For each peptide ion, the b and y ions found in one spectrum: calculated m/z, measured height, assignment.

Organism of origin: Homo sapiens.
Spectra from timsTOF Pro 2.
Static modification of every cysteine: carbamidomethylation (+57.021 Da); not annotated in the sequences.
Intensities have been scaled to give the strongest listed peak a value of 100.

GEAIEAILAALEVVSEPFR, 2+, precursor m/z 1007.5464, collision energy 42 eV
548.283	41	y4
962.494	27	y8
1052.599	30	b11
1146.615	30	y10
1217.652	32	y11
1330.737	100	y12

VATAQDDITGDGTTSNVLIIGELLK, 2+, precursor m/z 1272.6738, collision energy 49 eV
260.197	7	y2
343.198	9	b4
373.281	18	y3
471.256	24	b5
502.324	21	y4
559.345	39	y5
586.283	16	b6
672.429	100	y6
701.310	36	b7
785.513	52	y7
814.394	44	b8
898.597	26	y8
915.442	33	b9
997.666	17	y9
1087.490	41	b11
1111.708	8	y10
1144.512	7	b12
1198.741	21	y11
1245.559	26	b13
1299.788	10	y12
1346.607	15	b14
1400.836	7	y13
1457.857	18	y14
1547.682	23	b16
1629.906	30	y16
1646.750	16	b17

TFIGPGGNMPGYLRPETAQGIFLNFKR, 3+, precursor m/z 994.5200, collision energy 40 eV
249.123	79	b2
362.207	69	b3
419.229	43	b4
497.795	57	y8++
838.965	99	y14++
875.408	26	b9
1054.076	67	y18++
1205.128	53	y21++
1282.166	49	y23++
1310.676	100	y24++
1367.218	16	y25++
1520.822	16	y13

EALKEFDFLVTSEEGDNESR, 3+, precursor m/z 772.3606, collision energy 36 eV
391.194	34	y3
442.266	54	b4
468.189	23	y8++
490.740	45	b8++
505.237	32	y4
511.705	20	y9++
547.282	63	b9++
562.229	61	y10++
596.816	18	b10++
620.263	27	y5
647.340	38	b11++
668.305	100	y12++
677.285	62	y6
718.377	27	b6
799.352	8	y14++
806.328	57	y7
833.404	55	b7
848.409	8	b15++
935.370	44	y8
980.472	51	b8
1001.455	38	y17++
1022.402	57	y9
1093.516	42	y19++
1093.556	37	b9
1123.450	34	y10
1192.625	9	b10
1222.518	18	y11

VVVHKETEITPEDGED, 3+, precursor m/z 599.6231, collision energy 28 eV
568.819	100	b10++
681.867	61	b12++
739.380	37	b13++
767.891	80	b14++
832.412	42	b15++
1035.583	97	b9
1136.631	17	b10

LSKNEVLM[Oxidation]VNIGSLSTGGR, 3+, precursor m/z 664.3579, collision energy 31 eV
390.210	29	y4
466.250	50	b8++
477.242	73	y5
481.257	31	y10++
515.784	53	b9++
572.304	23	b5
572.805	66	b10++
590.326	23	y6
629.347	56	b11++
671.372	23	b6
677.358	20	y7
701.374	7	b13++
710.385	8	y14++
734.379	100	y8
784.456	34	b7
847.463	18	y9
931.492	36	b8
939.491	9	y18++
961.506	34	y10
1030.560	26	b9
1060.575	33	y11
1144.603	27	b10
1207.610	26	y12

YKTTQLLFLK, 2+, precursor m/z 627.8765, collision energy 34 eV
292.166	77	b2
393.213	26	b3
407.265	25	y3
494.261	32	b4
520.349	100	y4
622.320	31	b5
633.433	29	y5
761.492	25	y6
862.540	66	y7
963.587	38	y8

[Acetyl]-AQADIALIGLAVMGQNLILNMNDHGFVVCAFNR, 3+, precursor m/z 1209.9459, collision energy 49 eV
541.262	29	b5
612.299	33	b6
725.383	31	b7
895.488	36	b9
1079.609	37	b11
1225.580	100	y21++
1275.114	27	y22++
1395.685	27	y25++
1452.228	12	y26++
1508.770	15	y27++

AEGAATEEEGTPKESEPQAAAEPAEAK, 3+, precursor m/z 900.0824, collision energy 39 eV
258.108	7	b3
329.146	35	b4
400.183	6	b5
501.230	15	b6
515.282	19	y5
541.777	100	y11++
606.299	41	y12++
630.273	33	b7
644.325	12	y6
715.362	28	y7
744.328	20	b15++
759.316	49	b8
786.399	53	y8
808.850	25	b16++
826.910	15	y16++
857.436	7	y9
877.434	22	y17++
905.945	54	y18++
921.405	27	b18++
945.380	15	b10
956.924	40	b19++
970.466	27	y19++
985.495	6	y10
992.443	12	b20++
1034.987	40	y20++
1046.427	14	b11
1082.548	25	y11
1092.482	32	b22++
1099.508	7	y21++
1150.032	70	y22++
1176.527	15	b24++
1185.551	33	y23++
1221.069	7	y24++
1249.580	7	y25++
1487.650	19	b15
1616.692	28	b16

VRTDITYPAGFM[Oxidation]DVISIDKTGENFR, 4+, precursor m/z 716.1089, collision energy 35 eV
362.175	36	y6++
436.230	85	y3
540.278	44	y9++
585.336	100	b5
686.383	98	b6
723.342	33	y6
849.446	49	b7
851.437	42	y7
922.946	40	y16++
1006.991	90	y18++
1079.548	63	y9
1166.580	12	y10
1279.664	12	y11

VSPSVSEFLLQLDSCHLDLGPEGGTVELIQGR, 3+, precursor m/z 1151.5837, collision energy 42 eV
470.261	31	b5
473.283	32	y4
557.293	32	b6
628.336	65	y12++
656.846	14	y13++
686.336	97	b7
814.478	14	y7
833.404	75	b8
1029.569	43	y10
1059.572	56	b10
1071.033	46	b19++
1077.018	17	y20++
1099.544	100	b20++
1158.611	31	y11
1187.631	15	b11
1197.590	19	y22++
1254.132	17	y23++
1300.715	14	b12
1310.674	85	y24++
1312.686	29	y13
1384.208	86	y25++
1415.742	15	b13
1492.245	32	y27++
1633.822	38	y30++

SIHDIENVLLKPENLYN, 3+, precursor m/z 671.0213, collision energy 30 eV
296.124	29	y2
338.182	11	b3
405.193	44	b7++
453.209	44	b4
454.727	81	b8++
566.293	35	b5
631.859	85	b11++
680.385	76	b12++
695.336	54	b6
744.906	83	b13++
749.346	26	y6
801.928	41	b14++
809.379	93	b7
858.470	79	b15++
877.441	13	y7
908.447	60	b8
940.002	60	b16++
990.525	58	y8
1021.531	100	b9
1103.609	53	y9
1134.615	43	b10
1262.710	22	b11